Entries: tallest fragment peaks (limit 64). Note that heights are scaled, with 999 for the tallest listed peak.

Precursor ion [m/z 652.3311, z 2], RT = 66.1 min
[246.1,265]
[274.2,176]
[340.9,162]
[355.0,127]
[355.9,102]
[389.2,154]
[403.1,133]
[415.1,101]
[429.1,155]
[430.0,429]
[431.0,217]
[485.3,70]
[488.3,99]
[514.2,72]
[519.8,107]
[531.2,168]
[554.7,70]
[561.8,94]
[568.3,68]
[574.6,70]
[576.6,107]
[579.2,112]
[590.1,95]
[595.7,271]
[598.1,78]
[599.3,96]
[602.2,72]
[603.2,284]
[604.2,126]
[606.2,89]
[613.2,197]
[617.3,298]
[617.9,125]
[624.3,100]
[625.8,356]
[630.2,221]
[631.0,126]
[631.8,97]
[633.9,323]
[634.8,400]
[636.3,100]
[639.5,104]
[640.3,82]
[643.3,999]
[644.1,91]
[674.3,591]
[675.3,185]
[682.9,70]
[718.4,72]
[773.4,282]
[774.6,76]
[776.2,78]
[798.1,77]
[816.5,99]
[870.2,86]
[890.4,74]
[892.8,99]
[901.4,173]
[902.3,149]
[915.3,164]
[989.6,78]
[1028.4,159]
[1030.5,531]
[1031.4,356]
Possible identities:
* C[Carbamidomethyl]LEQVADVIEK (prob. 99%)
Elemental formula: C55H94N14O20S; Calculated mass: 1302.6490 Da; Precursor mass error: -1.0 ppm; Intensity explained: 50%; Source protein: (S)-3-amino-2-methylpropionate transaminase (PMACD_LOCUS1899, A0A821MSL4); Neutral mass: 1302.648 Da; Residues the ladder does not order: C1-L2, E10-K11
Fragment assignments: 389.2 y3; 488.3 y4; 603.2 y5; 674.3 y6; 773.4 y7; 901.4 y8; 1030.5 y9; 274.2 b2; 403.1 b3; 531.2 b4; 630.2 b5; 915.3 b8; 1028.4 b9; 514.2 b4-NH3; 613.2 b5-NH3; 798.1 b7-H2O; 246.1 a2; 602.2 a5; 643.3 precursor-H2O++; 604.2 y5 iso1; 675.3 y6 iso1; 774.6 y7 iso1; 1031.4 y9 iso1

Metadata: Source organism: Pieris rapae rapae. Sample details: health: wild-caught adult male. Protease for the digest: trypsin. MS instrument: Orbitrap Fusion Lumos | fragmentation: CID. Fragment tolerance: 0.5 m/z.